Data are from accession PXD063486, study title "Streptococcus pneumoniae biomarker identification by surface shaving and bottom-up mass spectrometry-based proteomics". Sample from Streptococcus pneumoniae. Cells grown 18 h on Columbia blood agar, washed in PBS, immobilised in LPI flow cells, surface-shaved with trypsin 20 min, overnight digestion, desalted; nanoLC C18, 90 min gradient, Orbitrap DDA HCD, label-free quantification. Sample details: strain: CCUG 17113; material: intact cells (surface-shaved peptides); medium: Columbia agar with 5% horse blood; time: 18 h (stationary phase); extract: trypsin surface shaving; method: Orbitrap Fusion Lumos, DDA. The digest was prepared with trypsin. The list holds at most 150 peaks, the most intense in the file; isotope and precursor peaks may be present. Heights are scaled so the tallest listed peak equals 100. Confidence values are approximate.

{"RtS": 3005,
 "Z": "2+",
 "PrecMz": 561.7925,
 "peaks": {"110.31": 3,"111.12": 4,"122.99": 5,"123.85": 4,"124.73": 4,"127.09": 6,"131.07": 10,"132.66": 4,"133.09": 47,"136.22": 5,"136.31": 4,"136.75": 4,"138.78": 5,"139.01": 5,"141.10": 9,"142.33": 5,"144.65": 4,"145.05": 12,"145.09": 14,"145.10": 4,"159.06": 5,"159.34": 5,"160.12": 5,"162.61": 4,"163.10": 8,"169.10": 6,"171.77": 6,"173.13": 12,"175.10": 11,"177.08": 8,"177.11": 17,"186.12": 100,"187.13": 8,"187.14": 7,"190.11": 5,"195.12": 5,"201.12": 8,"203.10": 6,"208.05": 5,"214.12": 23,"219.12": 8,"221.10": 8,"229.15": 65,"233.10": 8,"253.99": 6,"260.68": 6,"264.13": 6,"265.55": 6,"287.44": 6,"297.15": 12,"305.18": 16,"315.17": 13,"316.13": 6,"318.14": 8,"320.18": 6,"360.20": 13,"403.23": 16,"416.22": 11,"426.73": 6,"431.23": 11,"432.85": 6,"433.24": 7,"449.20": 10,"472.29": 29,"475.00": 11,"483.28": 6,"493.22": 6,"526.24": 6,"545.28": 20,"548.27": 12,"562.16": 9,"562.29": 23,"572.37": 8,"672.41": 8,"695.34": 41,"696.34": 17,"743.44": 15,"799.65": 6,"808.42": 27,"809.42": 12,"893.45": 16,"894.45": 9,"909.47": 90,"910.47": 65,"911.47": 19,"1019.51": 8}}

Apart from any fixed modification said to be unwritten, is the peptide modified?
No, none.

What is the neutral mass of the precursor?
It comes to 1121.570 Da, via (m/z − 1.00728) × 2.

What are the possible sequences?
NVTLFDQTGK (near certain, 99%)

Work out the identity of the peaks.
[(186.12, "a2"), (187.13, "a2 iso1"), (214.12, "b2"), (297.15, "b3-H2O"), (305.18, "y3"), (315.17, "b3"), (416.22, "y4-NH3"), (433.24, "y4"), (548.27, "y5"), (695.34, "y6"), (696.34, "y6 iso1"), (808.42, "y7"), (809.42, "y7 iso1"), (909.47, "y8"), (910.47, "y8 iso1"), (911.47, "y8 iso2")]

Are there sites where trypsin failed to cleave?
None were missed.

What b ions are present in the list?
b2 and b3.

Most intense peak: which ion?
You are looking at a2 at m/z 186.12, which corresponds to the first 2 residues (NV), charge 1+, minus CO.

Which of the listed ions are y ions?
y3, y4, y5, y6, y7 and y8.